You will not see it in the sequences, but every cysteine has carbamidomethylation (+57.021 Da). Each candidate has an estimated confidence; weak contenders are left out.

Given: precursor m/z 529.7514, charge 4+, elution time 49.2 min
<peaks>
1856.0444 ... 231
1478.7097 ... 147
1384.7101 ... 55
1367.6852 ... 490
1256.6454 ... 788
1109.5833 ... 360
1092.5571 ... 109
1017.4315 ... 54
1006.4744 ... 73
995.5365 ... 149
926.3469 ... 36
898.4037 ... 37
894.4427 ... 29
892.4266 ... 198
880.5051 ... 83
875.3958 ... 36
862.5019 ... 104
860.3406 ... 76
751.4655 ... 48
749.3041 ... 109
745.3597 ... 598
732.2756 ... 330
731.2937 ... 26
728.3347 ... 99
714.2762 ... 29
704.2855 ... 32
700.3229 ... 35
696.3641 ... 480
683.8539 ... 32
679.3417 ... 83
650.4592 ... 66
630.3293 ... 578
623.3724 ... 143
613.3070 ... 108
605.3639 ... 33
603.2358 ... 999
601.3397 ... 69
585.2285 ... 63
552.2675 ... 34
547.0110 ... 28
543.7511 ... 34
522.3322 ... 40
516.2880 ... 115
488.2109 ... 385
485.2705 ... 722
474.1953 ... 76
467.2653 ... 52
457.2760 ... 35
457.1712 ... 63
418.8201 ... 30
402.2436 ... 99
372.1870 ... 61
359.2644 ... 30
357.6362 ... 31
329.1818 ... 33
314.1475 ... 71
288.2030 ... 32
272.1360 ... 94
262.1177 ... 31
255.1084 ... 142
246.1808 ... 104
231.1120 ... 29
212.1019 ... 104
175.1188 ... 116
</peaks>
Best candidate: DRTDDEQFNDEKTYLVK, firm
Modifications: none; Calculated monoisotopic mass: 2114.9756 Da; Error: +0.4 ppm; Bonds covered: 13 of 16; Neutral mass: 2114.976 Da
Annotation:
ion	m/z
y2	246.1808
b2-NH3	255.1084
internal FN	262.1177
b2	272.1360
b6-H2O^2	357.6362
y3	359.2644
b4	488.2109
y4	522.3322
b5-H2O	585.2285
b5	603.2358
y5-H2O	605.3639
y5	623.3724
y11-H2O^2	683.8539
a6	704.2855
b6-H2O	714.2762
b6	732.2756
y6	751.4655
b7	860.3406
y7-H2O	862.5019
y7	880.5051
y8	995.5365
y9-NH3	1092.5571
y9	1109.5833
y10	1256.6454
y11-NH3	1367.6852
y11	1384.7101
Further peaks fit a co-eluting peptide: KGEGLPNFDNNNIR/3 at m/z 529.93, with y1 175.1188, y2 288.2030, b4 372.1870, y3 402.2436, b5 485.2705, y4 516.2880, y5 630.3293, b7 696.3641, y6 745.3597, y7 892.4266, y8 1006.4744

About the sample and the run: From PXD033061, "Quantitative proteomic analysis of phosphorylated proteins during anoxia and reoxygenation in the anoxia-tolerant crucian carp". The sample under study is from Carassius carassius. Brain tissue lysed, acetone-precipitated, reduced, alkylated and trypsin-digested; phosphopeptides enriched on TiO2; nano-LC C18 50 cm, 180 min gradient; Q Exactive data-dependent top-10 HCD, label-free quantitation. Sample conditions: material: brain; extract: phosphopeptides (TiO2 enrichment). Protease used: trypsin. Measured on Q Exactive.